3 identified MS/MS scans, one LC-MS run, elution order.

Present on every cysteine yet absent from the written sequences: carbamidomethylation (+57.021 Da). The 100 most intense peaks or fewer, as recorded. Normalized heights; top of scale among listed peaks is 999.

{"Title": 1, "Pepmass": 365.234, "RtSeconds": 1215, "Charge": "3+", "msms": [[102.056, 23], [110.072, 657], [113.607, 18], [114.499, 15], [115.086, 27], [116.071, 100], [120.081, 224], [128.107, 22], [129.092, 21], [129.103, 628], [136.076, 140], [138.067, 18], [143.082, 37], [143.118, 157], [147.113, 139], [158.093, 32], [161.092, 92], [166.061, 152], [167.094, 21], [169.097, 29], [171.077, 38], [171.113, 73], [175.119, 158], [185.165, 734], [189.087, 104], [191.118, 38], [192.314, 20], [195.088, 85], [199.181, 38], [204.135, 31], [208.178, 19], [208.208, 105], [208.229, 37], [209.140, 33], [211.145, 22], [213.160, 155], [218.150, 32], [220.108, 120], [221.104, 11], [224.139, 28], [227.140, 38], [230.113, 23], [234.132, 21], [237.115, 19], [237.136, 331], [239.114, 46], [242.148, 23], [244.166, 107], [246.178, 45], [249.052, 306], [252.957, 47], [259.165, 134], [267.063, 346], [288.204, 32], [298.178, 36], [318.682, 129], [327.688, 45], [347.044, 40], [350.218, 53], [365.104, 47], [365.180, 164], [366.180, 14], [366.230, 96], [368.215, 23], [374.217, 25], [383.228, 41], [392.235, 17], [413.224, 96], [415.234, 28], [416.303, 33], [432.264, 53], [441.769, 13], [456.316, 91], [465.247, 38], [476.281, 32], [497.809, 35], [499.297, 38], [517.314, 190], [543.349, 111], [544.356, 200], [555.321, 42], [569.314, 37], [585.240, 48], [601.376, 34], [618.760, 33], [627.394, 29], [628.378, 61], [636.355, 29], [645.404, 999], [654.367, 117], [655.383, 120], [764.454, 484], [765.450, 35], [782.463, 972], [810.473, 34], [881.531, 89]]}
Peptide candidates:
- VLVHTQIRK 0.99
Calculated monoisotopic mass: 1092.6768 Da
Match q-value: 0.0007
Protein match: Large ribosomal subunit protein uL3 (RPL3, P14126)
Interpreted peaks:
110.072: imm H
129.103: y1-H2O
147.113: y1
185.165: a2
209.140: VH-CO internal
213.160: b2
221.104: HT-H2O internal
230.113: TQ internal
237.136: VH internal
239.114: HT internal
242.148: QI internal
350.218: LVH internal
416.303: y3
432.264: y7-H2O++
497.809: y8++
499.297: TQIR internal
544.356: y4
627.394: y5-H2O
628.378: y5-NH3
645.404: y5
764.454: y6-H2O
782.463: y6
881.531: y7

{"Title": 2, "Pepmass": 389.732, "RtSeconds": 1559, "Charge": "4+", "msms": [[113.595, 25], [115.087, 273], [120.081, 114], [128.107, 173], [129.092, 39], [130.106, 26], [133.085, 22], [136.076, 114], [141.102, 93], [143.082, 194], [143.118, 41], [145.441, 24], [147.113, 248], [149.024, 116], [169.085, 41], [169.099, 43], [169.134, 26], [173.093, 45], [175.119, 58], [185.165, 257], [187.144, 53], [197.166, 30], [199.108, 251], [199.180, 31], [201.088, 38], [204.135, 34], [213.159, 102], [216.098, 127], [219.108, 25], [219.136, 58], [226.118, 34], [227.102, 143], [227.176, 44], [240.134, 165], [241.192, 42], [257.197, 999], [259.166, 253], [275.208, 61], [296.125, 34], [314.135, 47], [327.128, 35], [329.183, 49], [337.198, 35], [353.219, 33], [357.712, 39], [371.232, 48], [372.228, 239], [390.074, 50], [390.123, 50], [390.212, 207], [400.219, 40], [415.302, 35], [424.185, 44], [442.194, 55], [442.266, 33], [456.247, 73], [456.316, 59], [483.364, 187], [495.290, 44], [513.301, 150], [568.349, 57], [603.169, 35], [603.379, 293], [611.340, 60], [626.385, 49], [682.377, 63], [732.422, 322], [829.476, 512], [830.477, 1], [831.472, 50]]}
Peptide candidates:
- AAEKILTPESQLKK 0.99
Calculated monoisotopic mass: 1554.8981 Da
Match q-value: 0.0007
Protein match: Large ribosomal subunit protein uL30A (RPL7A, P05737)
Interpreted peaks:
115.087: a2
143.082: b2
147.113: y1
257.197: y2-H2O
275.208: y2
296.125: PES-H2O internal
314.135: PES internal
329.183: AEK internal
357.712: y6-H2O++
400.219: b4
442.194: PESQ internal
442.266: AEKI internal
456.316: KILT internal
495.290: b5-H2O
513.301: b5
603.379: y5
626.385: b6
732.422: y6
829.476: y7
830.477: y7 M+1

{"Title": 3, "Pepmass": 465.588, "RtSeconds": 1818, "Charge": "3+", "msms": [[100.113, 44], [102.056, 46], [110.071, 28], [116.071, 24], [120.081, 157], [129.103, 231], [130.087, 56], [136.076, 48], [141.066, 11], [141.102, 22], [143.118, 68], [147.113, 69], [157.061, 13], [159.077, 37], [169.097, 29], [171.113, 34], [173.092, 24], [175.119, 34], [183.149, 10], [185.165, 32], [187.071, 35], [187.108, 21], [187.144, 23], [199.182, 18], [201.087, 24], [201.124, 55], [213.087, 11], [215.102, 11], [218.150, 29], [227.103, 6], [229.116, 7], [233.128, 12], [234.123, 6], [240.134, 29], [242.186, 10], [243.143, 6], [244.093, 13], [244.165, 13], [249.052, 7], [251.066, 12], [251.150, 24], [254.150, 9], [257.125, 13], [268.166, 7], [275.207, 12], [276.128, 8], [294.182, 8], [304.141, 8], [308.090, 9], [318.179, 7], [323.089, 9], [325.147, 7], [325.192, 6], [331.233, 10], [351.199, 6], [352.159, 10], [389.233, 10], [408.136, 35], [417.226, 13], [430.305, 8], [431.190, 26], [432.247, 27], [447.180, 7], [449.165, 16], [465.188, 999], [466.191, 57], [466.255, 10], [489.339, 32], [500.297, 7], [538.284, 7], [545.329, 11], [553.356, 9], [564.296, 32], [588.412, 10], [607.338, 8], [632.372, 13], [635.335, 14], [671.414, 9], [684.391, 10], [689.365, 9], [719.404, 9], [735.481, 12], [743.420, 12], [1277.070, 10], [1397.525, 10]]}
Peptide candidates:
- M[+15.9949]RIFASNEVIAK 0.99
Calculated monoisotopic mass: 1393.7388 Da
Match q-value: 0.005
Protein match: Large ribosomal subunit protein eL20A (RPL20A, P0CX23)
Interpreted peaks:
102.056: imm E
120.081: imm F
129.103: y1-H2O
130.087: y1-NH3
147.113: y1
201.124: y2-NH3
218.150: y2
304.141: b2
331.233: y3
389.233: a3
417.226: b3
430.305: y4
500.297: b4-CH4SO
564.296: b4
607.338: a5
635.335: b5

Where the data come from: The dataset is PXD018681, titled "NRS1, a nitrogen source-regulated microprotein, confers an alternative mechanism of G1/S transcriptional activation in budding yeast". The sample is from Saccharomyces cerevisiae. Recorded for this sample: strain: S288C (BY4741); material: cells; extract: anti-MYC immunoprecipitate. The digest was prepared with trypsin. Note that the instrument was Q Exactive HF.